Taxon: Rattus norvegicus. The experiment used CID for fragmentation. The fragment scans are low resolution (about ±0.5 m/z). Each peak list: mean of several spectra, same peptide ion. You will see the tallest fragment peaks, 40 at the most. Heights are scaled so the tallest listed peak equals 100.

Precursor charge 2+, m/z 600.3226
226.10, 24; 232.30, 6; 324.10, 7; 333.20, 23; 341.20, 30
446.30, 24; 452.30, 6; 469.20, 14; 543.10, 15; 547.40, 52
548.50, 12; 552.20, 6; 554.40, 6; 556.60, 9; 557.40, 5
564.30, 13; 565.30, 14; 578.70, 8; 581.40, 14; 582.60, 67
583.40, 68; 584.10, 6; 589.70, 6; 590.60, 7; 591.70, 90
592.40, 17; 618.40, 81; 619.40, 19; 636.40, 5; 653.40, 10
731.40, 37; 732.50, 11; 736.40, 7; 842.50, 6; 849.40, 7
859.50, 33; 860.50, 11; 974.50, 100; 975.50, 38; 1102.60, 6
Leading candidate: PQDQLATLTGR
Probability correct: 99%
Calculated mass: 1198.6306 Da; Intensity explained: 75%; Residues whose order the peaks leave open: G10-R11
Marked peaks: 226.10 = b2, 232.30 = y2, 324.10 = b3-NH3, 333.20 = y3, 341.20 = b3, 446.30 = y4, 452.30 = b4-NH3, 469.20 = b4, 547.40 = y5, 548.50 = y5 isotope, 554.40 = a5, 564.30 = b5-H2O, 565.30 = b5-NH3, 591.70 = precursor-H2O++, 618.40 = y6, 619.40 = y6 isotope, 636.40 = b6-NH3, 653.40 = b6, 731.40 = y7, 732.50 = y7 isotope, 736.40 = b7-H2O, 842.50 = y8-NH3, 849.40 = b8-H2O, 859.50 = y8, 860.50 = y8 isotope, 974.50 = y9, 975.50 = y9 isotope, 1102.60 = y10